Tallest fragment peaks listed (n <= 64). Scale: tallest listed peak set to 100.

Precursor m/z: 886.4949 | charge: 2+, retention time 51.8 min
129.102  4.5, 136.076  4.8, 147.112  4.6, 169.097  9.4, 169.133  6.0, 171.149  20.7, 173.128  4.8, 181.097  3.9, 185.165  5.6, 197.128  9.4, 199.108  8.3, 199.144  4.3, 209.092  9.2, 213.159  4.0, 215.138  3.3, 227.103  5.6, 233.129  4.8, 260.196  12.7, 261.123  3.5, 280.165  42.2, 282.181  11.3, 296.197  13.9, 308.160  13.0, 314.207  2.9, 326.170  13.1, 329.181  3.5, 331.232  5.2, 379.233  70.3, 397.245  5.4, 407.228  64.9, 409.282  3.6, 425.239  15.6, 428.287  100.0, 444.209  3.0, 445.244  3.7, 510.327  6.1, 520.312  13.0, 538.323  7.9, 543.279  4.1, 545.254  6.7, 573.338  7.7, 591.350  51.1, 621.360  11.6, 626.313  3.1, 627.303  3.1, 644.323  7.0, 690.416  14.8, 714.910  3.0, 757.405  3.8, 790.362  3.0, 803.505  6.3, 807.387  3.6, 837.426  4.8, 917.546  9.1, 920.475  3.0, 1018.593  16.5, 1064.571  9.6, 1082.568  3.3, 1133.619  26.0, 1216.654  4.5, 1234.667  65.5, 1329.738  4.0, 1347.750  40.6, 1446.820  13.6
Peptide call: EPVVLTDTNLVYPALK
Conf.: firm, 99%
Close rivals: none found
PTMs: none
Mass error: -0.8 ppm
Bond coverage: 14 of 15
Observed mass: 1770.975 Da
Residues whose order the peaks leave open: E1-P2
Peak labels:
129.102  4.5 y1-H2O, 136.076  4.8 immonium Y, 147.112  4.6 y1, 169.097  9.4 int(PA), 169.133  6.0 int(PV-CO), 171.149  20.7 int(VV-CO), 173.128  4.8 unassigned, 181.097  3.9 unassigned, 185.165  5.6 int(VL-CO), 197.128  9.4 int(PV), 199.108  8.3 a2, 199.144  4.3 int(VV), 209.092  9.2 b2-H2O, 213.159  4.0 int(VL), 215.138  3.3 int(LT), 227.103  5.6 b2, 233.129  4.8 int(YP-CO), 260.196  12.7 y2, 261.123  3.5 int(YP), 280.165  42.2 unassigned, 282.181  11.3 int(PAL), 296.197  13.9 int(PVV), 308.160  13.0 b3-H2O, 314.207  2.9 y3-NH3, 326.170  13.1 b3, 329.181  3.5 int(TNL), 331.232  5.2 y3, 379.233  70.3 unassigned, 397.245  5.4 a4, 407.228  64.9 b4-H2O, 409.282  3.6 int(PVVL), 425.239  15.6 b4, 428.287  100.0 y4, 444.209  3.0 int(DTNL), 445.244  3.7 int(YPAL), 510.327  6.1 a5, 520.312  13.0 b5-H2O, 538.323  7.9 b5, 543.279  4.1 unassigned, 545.254  6.7 unassigned, 573.338  7.7 unassigned, 591.350  51.1 y5, 621.360  11.6 b6-H2O, 626.313  3.1 unassigned, 627.303  3.1 unassigned, 644.323  7.0 unassigned, 690.416  14.8 y6, 714.910  3.0 y13-H2O++, 757.405  3.8 unassigned, 790.362  3.0 unassigned, 803.505  6.3 y7, 807.387  3.6 unassigned, 837.426  4.8 unassigned, 917.546  9.1 y8, 920.475  3.0 unassigned, 1018.593  16.5 y9, 1064.571  9.6 b10-H2O, 1082.568  3.3 b10, 1133.619  26.0 y10, 1216.654  4.5 y11-H2O, 1234.667  65.5 y11, 1329.738  4.0 y12-H2O, 1347.750  40.6 y12, 1446.820  13.6 y13

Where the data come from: Sample origin: Homo sapiens. Fragmentation = HCD.